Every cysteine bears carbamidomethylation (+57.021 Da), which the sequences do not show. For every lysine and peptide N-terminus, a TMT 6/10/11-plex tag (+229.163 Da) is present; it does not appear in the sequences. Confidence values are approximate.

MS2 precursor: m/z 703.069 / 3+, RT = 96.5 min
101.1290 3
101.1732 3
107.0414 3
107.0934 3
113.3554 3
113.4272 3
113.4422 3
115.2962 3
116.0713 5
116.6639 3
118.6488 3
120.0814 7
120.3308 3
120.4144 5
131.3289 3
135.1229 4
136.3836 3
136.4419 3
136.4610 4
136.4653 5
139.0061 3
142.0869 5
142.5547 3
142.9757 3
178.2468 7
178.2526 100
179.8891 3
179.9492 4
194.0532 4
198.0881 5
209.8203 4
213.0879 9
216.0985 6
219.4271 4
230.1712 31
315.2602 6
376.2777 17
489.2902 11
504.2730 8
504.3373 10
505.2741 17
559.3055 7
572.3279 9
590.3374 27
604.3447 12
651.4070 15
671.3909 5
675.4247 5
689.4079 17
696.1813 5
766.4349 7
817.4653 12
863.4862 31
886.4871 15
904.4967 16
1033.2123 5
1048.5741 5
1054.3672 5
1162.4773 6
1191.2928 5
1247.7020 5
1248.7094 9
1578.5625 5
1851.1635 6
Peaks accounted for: 376.28 -> y1 +K, 504.34 -> y2 +Q, 651.41 -> y3 +F, 766.43 -> y4 +D, 863.49 -> y5 +P, 489.29 -> b3 +TGT, 590.34 -> b4 +T, 689.41 -> b5 +V, 817.47 -> b6 +Q, 904.50 -> b7 +S, 572.33 -> b4-H2O, 671.39 -> b5-H2O, 886.49 -> b7-H2O, 120.08 -> F immonium, 230.17 -> whole tag
Match: TGTTVQSINLPDFQK
Match confidence: confident
Modifications: only the fixed ones
Chemical formula: C88[13C]8H157N21[15N]2O29
Calculated mass: 2106.1727 Da
Matched intensity: 41%
Source protein: Restriction modification system DNA specificity domain protein (Dhaf_3953, B8FSH8)

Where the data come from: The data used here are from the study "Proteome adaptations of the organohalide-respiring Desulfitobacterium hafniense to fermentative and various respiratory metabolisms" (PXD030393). Derived from Desulfitobacterium hafniense DCB-2. Recorded for this sample: strain: DCB-2; material: cells; extract: OFF-Gel peptide fraction; fraction: 06. For digestion, trypsin was used. Peptides were fragmented with HCD and the spectra were recorded on Orbitrap Fusion Lumos.